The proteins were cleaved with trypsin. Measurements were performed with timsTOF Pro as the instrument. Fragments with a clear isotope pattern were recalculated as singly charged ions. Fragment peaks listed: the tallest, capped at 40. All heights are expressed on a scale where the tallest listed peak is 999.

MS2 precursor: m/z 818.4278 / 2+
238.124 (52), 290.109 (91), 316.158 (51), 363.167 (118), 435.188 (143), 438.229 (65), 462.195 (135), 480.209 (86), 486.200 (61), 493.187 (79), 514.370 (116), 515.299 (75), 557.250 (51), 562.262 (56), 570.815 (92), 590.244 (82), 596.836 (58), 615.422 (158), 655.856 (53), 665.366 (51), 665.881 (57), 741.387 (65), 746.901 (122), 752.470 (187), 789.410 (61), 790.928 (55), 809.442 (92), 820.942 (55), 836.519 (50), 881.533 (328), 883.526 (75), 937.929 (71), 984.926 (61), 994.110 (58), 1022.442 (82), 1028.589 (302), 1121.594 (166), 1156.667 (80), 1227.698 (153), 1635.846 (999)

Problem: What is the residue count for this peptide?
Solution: 14 residues.

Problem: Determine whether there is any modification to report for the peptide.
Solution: None to report.

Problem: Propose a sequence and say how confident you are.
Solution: GSYTAQFEHTILLR
Chance of being right: 0.99

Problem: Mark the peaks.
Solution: [(290.109, "b3-H2O"), (462.195, "b5-H2O"), (480.209, "b5"), (514.370, "y4"), (615.422, "y5"), (655.856, "y11-H2O++"), (752.470, "y6"), (881.533, "y7"), (1028.589, "y8"), (1156.667, "y9"), (1227.698, "y10"), (1635.846, "precursor")]

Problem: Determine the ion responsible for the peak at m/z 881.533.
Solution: At m/z 881.533: y7, corresponding to the last 7 residues (EHTILLR), charge 1+.

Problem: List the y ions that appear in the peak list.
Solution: y4, y5, y6, y7, y8, y9 and y10.